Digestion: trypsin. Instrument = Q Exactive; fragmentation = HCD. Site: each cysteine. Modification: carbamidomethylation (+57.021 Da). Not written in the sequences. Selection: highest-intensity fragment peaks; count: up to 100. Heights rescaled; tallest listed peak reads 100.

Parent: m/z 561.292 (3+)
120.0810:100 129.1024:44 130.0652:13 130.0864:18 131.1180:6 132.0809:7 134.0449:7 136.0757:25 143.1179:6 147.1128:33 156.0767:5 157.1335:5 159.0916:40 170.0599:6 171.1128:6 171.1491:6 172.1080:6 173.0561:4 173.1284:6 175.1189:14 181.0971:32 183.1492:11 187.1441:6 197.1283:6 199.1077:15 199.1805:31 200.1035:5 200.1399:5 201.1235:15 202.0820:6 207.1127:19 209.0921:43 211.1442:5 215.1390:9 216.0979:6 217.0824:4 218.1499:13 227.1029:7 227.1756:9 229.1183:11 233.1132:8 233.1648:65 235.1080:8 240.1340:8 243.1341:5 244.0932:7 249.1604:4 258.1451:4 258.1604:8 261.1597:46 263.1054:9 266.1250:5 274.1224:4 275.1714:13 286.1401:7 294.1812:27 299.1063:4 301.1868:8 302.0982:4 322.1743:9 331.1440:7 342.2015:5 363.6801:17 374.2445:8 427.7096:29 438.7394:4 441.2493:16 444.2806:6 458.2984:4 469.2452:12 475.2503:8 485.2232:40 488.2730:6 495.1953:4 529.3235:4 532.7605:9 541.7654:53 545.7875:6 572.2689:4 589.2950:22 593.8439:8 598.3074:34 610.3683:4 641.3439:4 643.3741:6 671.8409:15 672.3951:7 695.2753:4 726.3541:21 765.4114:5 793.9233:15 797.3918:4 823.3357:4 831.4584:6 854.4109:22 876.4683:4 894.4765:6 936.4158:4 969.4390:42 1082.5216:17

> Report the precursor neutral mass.
It is 1680.854 Da, since (m/z − 1.00728) × 3 gives that value.

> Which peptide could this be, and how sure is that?
EPIFLIDGAHNAEGAK
Estimated confidence: confident, 99%

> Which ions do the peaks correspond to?
120.0810: imm. F | 233.1648: int(IF-CO) | 541.7654: y11++ | 261.1597: int(IF) | 129.1024: y1-H2O | 209.0921: b2-H2O | 969.4390: y10 | 485.2232: y10++ | 598.3074: y12++ | 147.1128: y1 | 199.1805: int(LI-CO) | 427.7096: y9++ | 589.2950: y6 | 854.4109: y9 | 726.3541: y7 | 130.0864: y1-NH3 | 1082.5216: y11 | 363.6801: y7++ | 671.8409: y13++ | 199.1077: a2 | 201.1235: y2-NH3 | 275.1714: y3 | 218.1499: y2 | 469.2452: b4-H2O | 183.1492: int(PI-CO) | 229.1183: int(ID) | 227.1756: int(LI) | 322.1743: b3-H2O | 532.7605: y11-H2O++ | 374.2445: int(IFL) | 475.2503: y5 | 286.1401: int(IDG) | 227.1029: b2 | 244.0932: int(DGA) | 211.1442: int(PI) | 266.1250: int(GAH) | 342.2015: int(LID) | 200.1399: y2-H2O | 797.3918: y8 | 173.0561: int(DG) | 572.2689: y6-NH3 | 258.1451: y3-NH3

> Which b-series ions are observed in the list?
b2.

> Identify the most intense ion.
At m/z 120.0810: imm. F, corresponding to the immonium ion of phenylalanine.

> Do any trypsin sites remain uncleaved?
Zero missed sites.

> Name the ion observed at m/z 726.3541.
The peak at m/z 726.3541 is y7: the last 7 residues (HNAEGAK), charge 1+.